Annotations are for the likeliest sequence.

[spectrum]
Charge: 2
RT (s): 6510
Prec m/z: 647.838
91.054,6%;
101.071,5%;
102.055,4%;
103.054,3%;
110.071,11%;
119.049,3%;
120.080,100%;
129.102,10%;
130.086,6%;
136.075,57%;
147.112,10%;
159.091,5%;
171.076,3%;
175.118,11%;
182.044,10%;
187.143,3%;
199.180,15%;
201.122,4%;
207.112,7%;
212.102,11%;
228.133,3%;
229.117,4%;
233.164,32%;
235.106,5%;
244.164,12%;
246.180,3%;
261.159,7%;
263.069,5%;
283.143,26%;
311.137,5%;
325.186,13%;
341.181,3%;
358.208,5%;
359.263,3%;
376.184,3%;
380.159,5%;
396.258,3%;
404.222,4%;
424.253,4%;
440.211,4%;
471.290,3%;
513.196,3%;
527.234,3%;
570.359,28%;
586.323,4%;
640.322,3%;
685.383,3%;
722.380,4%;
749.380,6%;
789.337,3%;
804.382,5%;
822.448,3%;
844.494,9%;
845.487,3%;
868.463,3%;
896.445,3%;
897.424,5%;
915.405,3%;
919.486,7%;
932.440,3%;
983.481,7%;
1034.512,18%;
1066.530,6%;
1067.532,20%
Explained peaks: y1+ at 147.112, y2+ at 246.180, y3+ at 359.263, y5+ at 570.359, y6+ at 685.383, y8+ at 919.486, y9+ at 1034.512, b2+ at 261.159, b3+ at 376.184, y1-H2O+ at 129.102, y1-NH3+ at 130.086, a2+ at 233.164, int PNL at 325.186, int PNLV at 424.253, int DPNL at 440.211, immonium F at 120.080
Ranking: {"FLDSFDPNLVK": "99%"}
Mods: none
Matched intensity: 43%
Backbone bonds with an ion: 7 of 10
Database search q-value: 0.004
Peptide ends: one end was not made by the enzyme

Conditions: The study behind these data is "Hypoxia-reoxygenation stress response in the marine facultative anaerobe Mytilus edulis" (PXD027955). The sample material stems from Mytilus edulis. Digest: trypsin. Spectra from Q Exactive.